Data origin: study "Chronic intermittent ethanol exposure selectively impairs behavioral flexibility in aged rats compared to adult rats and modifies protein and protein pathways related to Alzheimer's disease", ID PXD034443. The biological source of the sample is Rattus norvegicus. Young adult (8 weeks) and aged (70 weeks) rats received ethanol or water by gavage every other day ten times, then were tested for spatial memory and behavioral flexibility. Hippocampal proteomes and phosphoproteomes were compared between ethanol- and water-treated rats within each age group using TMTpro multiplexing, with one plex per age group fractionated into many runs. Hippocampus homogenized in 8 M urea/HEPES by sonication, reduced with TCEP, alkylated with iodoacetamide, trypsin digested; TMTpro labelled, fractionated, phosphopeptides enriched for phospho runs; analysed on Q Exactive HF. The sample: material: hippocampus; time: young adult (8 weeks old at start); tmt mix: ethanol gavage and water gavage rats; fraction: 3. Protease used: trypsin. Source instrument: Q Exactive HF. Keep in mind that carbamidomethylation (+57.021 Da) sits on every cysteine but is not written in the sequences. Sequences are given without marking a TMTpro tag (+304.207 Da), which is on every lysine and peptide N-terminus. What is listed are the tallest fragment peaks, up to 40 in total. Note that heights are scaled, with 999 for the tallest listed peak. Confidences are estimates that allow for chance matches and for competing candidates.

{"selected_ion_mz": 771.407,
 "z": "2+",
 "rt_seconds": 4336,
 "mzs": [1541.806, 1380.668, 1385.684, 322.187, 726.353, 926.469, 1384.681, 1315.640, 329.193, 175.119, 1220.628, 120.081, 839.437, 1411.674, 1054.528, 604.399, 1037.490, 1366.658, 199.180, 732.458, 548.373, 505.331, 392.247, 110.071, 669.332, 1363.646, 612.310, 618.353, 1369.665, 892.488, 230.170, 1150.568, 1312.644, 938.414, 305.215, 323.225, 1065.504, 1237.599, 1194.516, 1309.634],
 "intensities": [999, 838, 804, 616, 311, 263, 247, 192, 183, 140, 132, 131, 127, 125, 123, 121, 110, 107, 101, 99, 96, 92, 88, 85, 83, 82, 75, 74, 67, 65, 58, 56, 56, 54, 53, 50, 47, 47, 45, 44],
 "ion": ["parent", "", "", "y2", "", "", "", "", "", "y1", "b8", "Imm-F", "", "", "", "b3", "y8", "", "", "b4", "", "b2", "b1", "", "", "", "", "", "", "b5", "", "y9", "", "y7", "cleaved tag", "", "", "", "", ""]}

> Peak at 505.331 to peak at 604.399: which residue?
With a residue mass of 99.068, valine (V) matches the gap of 99.068.

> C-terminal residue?
Residue: arginine (R).

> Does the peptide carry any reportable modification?
No.

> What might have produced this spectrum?
SIVQCVNDFR
Confidence: 0.99
Alternatives: none

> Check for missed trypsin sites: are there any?
Zero missed sites.

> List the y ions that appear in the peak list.
y1, y2, y7, y8 and y9.

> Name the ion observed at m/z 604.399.
At m/z 604.399 the ion is b3, which denotes the first 3 residues (SIV), charge 1+.